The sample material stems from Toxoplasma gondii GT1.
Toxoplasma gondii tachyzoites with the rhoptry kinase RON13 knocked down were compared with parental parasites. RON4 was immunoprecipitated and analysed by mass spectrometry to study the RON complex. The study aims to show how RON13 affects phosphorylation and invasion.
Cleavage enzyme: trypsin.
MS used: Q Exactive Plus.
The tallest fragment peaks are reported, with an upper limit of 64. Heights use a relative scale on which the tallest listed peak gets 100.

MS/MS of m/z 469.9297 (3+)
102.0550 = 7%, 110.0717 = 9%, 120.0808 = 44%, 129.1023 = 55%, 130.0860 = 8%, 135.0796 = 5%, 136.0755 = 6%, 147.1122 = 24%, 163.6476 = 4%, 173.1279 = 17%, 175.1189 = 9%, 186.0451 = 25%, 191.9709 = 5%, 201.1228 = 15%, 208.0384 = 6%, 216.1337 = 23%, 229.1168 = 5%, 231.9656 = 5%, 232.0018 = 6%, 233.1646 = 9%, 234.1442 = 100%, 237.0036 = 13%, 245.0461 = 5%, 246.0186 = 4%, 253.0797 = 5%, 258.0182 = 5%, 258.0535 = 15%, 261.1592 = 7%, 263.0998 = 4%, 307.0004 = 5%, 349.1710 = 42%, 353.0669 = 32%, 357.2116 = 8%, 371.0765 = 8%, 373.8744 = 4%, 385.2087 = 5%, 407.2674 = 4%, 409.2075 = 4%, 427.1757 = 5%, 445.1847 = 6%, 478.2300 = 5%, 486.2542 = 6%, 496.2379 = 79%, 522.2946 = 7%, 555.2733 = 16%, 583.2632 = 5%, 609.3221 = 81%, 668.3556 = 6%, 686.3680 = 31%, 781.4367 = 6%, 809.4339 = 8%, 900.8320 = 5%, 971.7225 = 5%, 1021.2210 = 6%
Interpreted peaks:
y1	147.11
y2	234.14
y3	349.17
y4	496.24
y5	609.32
y7	809.43
b3	357.21
b6	686.37
y1-H2O	129.10
y1-NH3	130.09
y2-H2O	216.13
y4-H2O	478.23
b6-H2O	668.36
b7-H2O	781.44
internal-SI-CO	173.13
internal-SI	201.12
internal-DL	229.12
internal-LF-CO	233.16
internal-LF	261.16
internal-FD	263.10
internal-KDLE	486.25
Imm-E	102.06
Imm-F	120.08
Potential peptides:
#1 LKDLESILFDSK, probability 0.99
Modifications: none
Chemical formula: C64H106N14O21
Intensity explained: 71%
Organism: Toxoplasma gondii
Stretches of unproven order: L1-D3, L4-E5